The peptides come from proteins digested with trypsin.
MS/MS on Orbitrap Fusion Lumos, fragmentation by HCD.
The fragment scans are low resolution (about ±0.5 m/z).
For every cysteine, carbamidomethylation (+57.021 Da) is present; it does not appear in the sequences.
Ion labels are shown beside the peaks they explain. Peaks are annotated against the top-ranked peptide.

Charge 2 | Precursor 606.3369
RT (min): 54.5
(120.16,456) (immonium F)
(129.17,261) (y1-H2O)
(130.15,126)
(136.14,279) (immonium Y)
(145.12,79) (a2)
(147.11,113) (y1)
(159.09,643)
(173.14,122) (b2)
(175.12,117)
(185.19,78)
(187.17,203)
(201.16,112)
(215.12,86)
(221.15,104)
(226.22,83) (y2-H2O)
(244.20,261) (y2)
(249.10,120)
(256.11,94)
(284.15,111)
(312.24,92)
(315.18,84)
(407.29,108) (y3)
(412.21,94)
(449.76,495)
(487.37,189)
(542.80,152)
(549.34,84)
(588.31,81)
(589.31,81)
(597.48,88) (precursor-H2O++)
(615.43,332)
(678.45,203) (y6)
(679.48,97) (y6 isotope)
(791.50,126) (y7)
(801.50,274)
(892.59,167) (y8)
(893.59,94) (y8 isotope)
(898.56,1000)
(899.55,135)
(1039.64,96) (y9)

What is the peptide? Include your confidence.
ATFTISLAYPK
Confidence in the match: 99%
Other candidates: nothing close